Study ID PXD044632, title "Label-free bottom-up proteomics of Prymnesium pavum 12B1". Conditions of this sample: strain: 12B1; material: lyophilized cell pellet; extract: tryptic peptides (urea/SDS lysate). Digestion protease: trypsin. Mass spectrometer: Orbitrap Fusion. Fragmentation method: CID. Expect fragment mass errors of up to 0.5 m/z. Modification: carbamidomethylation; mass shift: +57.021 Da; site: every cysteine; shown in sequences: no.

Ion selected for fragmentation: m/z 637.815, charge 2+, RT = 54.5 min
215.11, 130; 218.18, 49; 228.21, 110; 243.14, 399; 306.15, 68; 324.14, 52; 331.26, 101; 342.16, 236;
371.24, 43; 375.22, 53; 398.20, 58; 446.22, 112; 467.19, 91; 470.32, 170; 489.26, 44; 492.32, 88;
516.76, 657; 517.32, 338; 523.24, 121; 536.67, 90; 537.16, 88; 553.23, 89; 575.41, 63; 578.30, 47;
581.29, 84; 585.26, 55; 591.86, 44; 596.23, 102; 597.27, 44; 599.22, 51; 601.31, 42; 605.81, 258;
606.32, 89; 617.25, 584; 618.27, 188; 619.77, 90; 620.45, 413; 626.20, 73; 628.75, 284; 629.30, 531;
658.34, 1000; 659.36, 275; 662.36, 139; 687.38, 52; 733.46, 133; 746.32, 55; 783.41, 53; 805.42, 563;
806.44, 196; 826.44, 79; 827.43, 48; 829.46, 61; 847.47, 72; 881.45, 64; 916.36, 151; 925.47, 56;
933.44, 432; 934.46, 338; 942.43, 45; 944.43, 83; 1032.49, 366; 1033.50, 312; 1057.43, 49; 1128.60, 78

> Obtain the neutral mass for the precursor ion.
That works out to 1273.615 Da: (m/z − 1.00728) × 2.

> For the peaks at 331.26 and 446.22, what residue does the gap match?
The gap comes to 114.96. The residue that fits is aspartate (D), residue mass 115.03.

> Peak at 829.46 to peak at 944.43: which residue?
The separation is 114.97, consistent with aspartate (D) at residue mass 115.03.

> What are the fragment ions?
215.11 is a2, 218.18 is y2, 243.14 is b2, 324.14 is b3-H2O, 331.26 is y3, 342.16 is b3, 446.22 is y4, 467.19 is y8²⁺, 470.32 is b4, 516.76 is y9²⁺, 581.29 is y10²⁺, 599.22 is b5-H2O, 617.25 is b5, 618.27 is b5 isotope, 629.30 is parent-H2O²⁺, 658.34 is y6, 659.36 is y6 isotope, 805.42 is y7, 806.44 is y7 isotope, 829.46 is b7, 916.36 is y8-NH3 or a8, 933.44 is y8, 944.43 is b8, 1032.49 is y9, 1057.43 is b9, 1128.60 is b10

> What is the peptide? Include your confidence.
  LEVQM[+15.9949]PDDLAK (prob. 99%)

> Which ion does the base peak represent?
Peak m/z 658.34 -> y6: the last 6 residues (PDDLAK), charge 1+.

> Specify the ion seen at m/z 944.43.
That peak, m/z 944.43, is b8: the first 8 residues (LEVQMPDD), charge 1+.